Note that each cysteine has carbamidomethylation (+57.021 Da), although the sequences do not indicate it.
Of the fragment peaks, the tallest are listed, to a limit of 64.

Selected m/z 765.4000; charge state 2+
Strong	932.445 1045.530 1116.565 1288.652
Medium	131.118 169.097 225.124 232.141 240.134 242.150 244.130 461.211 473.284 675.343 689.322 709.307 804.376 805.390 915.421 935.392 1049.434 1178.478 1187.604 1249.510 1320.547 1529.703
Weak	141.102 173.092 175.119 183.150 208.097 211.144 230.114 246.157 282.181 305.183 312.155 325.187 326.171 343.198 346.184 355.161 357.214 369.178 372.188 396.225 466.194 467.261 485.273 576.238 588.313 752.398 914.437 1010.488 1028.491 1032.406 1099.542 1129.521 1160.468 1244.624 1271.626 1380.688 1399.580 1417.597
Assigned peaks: 175.119 = y1 +R; 246.157 = y2 +A; 473.284 = y4 +NL; 588.313 = y5 +D; 675.343 = y6 +S; 932.445 = y8 +QE; 1045.530 = y9 +L; 1116.565 = y10 +A; 1187.604 = y11 +A; 1288.652 = y12 +T; 242.150 = b2 +LQ; 343.198 = b3 +T; 485.273 = b5 +AA; 914.437 = y8-H2O; 915.421 = y8-NH3; 1099.542 = y10-NH3; 1271.626 = y12-NH3; 225.124 = b2-NH3; 325.187 = b3-H2O; 326.171 = b3-NH3; 396.225 = b4-H2O; 467.261 = b5-H2O; 173.092 = int(TA); 230.114 = int(QT); 244.130 = int(TAA); 357.214 = int(TAAL); 372.188 = int(QTAA)
Proposed sequence: LQTAALQESDNLAR (secure)
Modifications: none | Elemental formula: C63H108N20O24 | Monoisotopic mass: 1528.7845 Da | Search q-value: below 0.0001 | Precursor neutral mass: 1528.785 Da | Residues whose order the peaks leave open: L1-Q2, Q7-E8, N11-L12

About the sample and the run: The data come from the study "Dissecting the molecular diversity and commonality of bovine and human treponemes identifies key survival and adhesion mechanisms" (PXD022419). Sample conditions: organism: Treponema phagedenis; material: cell pellet. Peptides were produced with trypsin as the protease. The peptides were measured on Q Exactive.